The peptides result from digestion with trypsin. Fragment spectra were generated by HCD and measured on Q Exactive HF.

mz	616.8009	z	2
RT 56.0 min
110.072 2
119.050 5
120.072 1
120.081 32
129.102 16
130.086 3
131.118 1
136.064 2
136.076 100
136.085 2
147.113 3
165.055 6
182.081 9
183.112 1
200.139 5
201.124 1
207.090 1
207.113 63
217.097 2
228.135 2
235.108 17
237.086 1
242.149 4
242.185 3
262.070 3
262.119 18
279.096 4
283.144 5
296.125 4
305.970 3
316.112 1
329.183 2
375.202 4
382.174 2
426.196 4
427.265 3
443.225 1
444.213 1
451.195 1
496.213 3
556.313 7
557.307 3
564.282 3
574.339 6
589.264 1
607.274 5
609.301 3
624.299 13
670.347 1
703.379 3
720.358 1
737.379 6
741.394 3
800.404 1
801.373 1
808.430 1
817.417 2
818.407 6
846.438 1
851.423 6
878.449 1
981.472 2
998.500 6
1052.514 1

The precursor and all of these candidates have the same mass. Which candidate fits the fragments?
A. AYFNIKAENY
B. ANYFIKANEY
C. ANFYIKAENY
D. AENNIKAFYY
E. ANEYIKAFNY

Answer: A

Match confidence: 99%
Marked peaks: y1 182.081 | y2 296.125 | y5 624.299 | y6 737.379 | y7 851.423 | y8 998.500 | b2 235.108 | b3 382.174 | b4 496.213 | b5 609.301 | b7 808.430 | y2-NH3 279.096 | y5-NH3 607.274 | y8-NH3 981.472 | b2-H2O 217.097 | b6-NH3 720.358 | a2 207.113 | internal KA 200.139 | internal NI 228.135 | internal IK 242.185 | internal FN 262.119 | internal KAE 329.183 | internal FNI 375.202 | internal NIKA 427.265 | internal KAEN 443.225 | imm F 120.081 | imm Y 136.076